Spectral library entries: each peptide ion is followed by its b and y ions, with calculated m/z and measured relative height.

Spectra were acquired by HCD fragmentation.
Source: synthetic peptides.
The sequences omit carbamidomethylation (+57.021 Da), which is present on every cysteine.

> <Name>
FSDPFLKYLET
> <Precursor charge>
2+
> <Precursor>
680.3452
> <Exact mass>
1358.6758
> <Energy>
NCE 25
MZ;INTENSITY;Ion
120.066;36;y1
235.108;27;b2
249.108;21;y2
350.135;45;b3
362.192;3;y3
447.187;5;b4
499.753;3;b8^2+
505.781;69;y8^2+
525.255;4;y4
556.295;5;b9^2+
563.295;24;y9^2+
594.256;9;b5
606.811;11;y10^2+
620.816;28;b10^2+
653.350;30;y5
707.340;36;b6
766.435;16;y6
835.435;8;b7
913.503;13;y7
998.498;26;b8
1010.556;100;y8
1111.582;57;b9
1125.583;29;y9
1212.615;13;y10
1240.625;33;b10
END

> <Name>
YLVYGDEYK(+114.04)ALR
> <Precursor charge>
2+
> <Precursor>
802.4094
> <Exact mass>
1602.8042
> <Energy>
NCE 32
MZ;INTENSITY;Ion
175.119;13;y1
277.155;86;b2
288.203;4;y2
359.240;6;y3
376.223;11;b3
601.378;7;y4
614.801;11;y9^2+
764.441;15;y5
893.484;18;y6
1008.511;15;y7
1065.532;79;y8
1228.596;100;y9
1327.664;44;y10
END

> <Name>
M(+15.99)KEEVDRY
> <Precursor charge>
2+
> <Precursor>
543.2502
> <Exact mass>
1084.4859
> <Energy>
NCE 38
MZ;INTENSITY;Ion
182.081;8;y1
276.138;18;b2
338.182;26;y2
405.180;6;b3
453.209;13;y3
469.733;11;y7^2+
552.278;26;y4
681.320;63;y5
810.363;100;y6
938.458;14;y7
END

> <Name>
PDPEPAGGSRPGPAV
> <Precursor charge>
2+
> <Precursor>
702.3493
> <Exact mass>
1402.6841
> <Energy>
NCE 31
MZ;INTENSITY;Ion
213.087;21;b2
310.140;4;b3
434.735;1;y10^2+
439.182;20;b4
440.250;4;y5
483.262;74;y11^2+
547.783;2;y12^2+
596.309;33;y13^2+
653.823;4;y14^2+
683.383;2;y7
740.405;4;y8
797.426;16;y9
868.464;11;y10
965.516;100;y11
1094.559;5;y12
1191.612;14;y13
1306.639;2;y14
END